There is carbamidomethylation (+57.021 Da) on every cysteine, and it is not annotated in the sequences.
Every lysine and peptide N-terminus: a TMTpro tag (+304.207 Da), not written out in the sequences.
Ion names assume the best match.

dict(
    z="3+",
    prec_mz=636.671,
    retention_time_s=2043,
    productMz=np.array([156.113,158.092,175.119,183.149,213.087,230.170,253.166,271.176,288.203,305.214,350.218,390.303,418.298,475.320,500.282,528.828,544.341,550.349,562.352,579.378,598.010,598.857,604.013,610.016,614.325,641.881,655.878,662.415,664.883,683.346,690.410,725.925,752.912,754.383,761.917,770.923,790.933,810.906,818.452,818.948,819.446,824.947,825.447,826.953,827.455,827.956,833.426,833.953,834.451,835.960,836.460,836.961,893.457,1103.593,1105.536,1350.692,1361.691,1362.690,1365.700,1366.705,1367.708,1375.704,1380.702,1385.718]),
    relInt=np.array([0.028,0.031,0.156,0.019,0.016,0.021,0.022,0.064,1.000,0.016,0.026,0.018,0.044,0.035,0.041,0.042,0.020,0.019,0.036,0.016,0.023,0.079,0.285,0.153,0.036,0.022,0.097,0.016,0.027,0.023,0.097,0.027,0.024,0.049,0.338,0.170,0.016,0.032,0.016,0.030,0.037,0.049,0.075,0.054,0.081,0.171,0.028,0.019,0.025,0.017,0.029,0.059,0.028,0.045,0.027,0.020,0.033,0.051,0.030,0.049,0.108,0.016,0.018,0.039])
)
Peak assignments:
m/z 175.119: y1 +R
m/z 288.203: y2 +L
m/z 500.282: y4 +PD
m/z 614.325: y5 +N
m/z 418.298: b1 +L
m/z 475.320: b2 +G
m/z 562.352: b3 +S
m/z 690.410: b4 +Q
m/z 528.828: b7²⁺ +PIR
m/z 810.906: b12²⁺
m/z 158.092: y1-NH3
m/z 271.176: y2-NH3
m/z 683.346: y6-H3PO4
m/z 754.383: y7-H3PO4
m/z 544.341: b3-H2O
m/z 598.857: b9-H3PO4²⁺
m/z 655.878: b10-H3PO4²⁺
m/z 761.917: b12-H3PO4²⁺
m/z 390.303: a1
m/z 662.415: a4
m/z 604.013: precursor-H3PO4³⁺
m/z 213.087: internal PD
m/z 305.214: intact tag
First choice: LGSQPIRAS(+79.97)NPDLR
Confidence: 99%
Competing matches: none
Molecular formula: C72[13C]7H136N23[15N]2O27P | Bonds covered: 9 of 13 | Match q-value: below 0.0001 | From protein: TRAF2 and NCK-interacting protein kinase (TNIK, Q9UKE5) | Residues: 699-712 | Order not shown by the fragments: P5-R7, A8-S9, P11-D12

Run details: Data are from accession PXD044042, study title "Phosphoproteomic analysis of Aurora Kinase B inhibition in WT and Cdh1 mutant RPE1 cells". Sample: Homo sapiens. Sample conditions: strain: RPE1; material: cells; tmt mix: wild type and Cdh1 mutant, barasertib and untreated. The digestion used trypsin. The spectra come from Orbitrap Eclipse, and fragmentation was by HCD.